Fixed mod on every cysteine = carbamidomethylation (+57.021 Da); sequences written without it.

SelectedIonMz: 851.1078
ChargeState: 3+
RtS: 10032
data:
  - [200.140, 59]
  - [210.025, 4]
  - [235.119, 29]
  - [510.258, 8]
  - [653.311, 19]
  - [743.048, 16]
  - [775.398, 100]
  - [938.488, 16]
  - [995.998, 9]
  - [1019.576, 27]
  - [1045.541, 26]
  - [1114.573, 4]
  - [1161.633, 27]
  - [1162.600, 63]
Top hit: NLPHVDVRDVQGSDPVSLIAYEK (90%)
Modifications: none | Calculated mass: 2550.3078 Da | Error: -2.4 ppm | Share of listed intensity explained: 87% | Protein match: Large ribosomal subunit protein uL4 (rplD, Q88QN4) | Position in protein: 162-184
Ions assigned: 775.40 b7, 1162.60 y21^2, 200.14 a2, 235.12 int(PH), 1019.58 y9, 1045.54 y19^2, 743.05 y20^3, 938.49 y17^2, 996.00 y18^2, 510.26 y4

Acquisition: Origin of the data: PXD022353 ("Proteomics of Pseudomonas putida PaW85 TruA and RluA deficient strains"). The sample material stems from Pseudomonas putida KT2440. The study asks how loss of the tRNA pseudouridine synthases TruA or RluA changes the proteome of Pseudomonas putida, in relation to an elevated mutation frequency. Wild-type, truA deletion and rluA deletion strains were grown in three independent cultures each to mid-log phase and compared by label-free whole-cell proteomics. Experimental condition: strain: PaW85 (KT2440 isogenic); material: whole cells; genotype: rluA deletion; medium: M9 glucose + casamino acids; time: mid-log phase. The digesting enzyme was trypsin. MS/MS acquired on LTQ Orbitrap XL.